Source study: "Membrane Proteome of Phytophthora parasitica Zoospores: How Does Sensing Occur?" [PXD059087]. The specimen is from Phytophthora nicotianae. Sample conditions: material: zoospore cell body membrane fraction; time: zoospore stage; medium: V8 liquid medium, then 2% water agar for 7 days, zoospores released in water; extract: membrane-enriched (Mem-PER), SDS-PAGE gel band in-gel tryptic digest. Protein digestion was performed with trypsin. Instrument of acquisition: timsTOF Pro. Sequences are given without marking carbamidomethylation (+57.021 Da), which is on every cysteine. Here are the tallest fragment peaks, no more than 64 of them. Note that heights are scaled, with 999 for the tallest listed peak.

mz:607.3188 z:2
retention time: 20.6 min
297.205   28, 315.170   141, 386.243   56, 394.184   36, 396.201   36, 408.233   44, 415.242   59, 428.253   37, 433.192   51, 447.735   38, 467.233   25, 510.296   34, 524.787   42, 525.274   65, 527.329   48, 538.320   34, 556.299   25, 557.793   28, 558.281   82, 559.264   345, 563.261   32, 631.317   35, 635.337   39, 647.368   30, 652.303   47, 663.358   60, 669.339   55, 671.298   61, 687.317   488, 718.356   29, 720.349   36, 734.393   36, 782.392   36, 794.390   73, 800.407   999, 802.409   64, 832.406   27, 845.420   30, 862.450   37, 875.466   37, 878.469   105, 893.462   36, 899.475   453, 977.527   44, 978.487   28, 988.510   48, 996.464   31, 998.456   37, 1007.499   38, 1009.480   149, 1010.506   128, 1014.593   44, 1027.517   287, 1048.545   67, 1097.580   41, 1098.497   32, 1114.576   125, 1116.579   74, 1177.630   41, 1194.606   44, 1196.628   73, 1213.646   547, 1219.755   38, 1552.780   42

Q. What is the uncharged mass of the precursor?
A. The expression (m/z − 1.00728) × 2 evaluates to 1212.623 Da.

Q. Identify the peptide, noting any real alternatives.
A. VSQVLQGHAGAF, 99%

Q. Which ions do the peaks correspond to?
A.
559.26 → y6
687.32 → y7
800.41 → y8
899.48 → y9
1027.52 → y10
1114.58 → y11
557.79 → y11++
315.17 → b3
527.33 → b5
977.53 → b10
1048.55 → b11
524.79 → b11++
1010.51 → y10-NH3
510.30 → b5-NH3
1213.65 → prec
394.18 → internal QGHA
428.25 → internal SQVL

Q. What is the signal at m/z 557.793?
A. The peak at m/z 557.793 comes from y11++, that is, the last 11 residues (SQVLQGHAGAF), charge 2+.

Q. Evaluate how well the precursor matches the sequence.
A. That is an error of -1.7 ppm, since the calculated m/z is 607.3198.

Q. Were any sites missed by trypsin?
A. It has none.

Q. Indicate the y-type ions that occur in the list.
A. y6, y7, y8, y9, y10 and y11.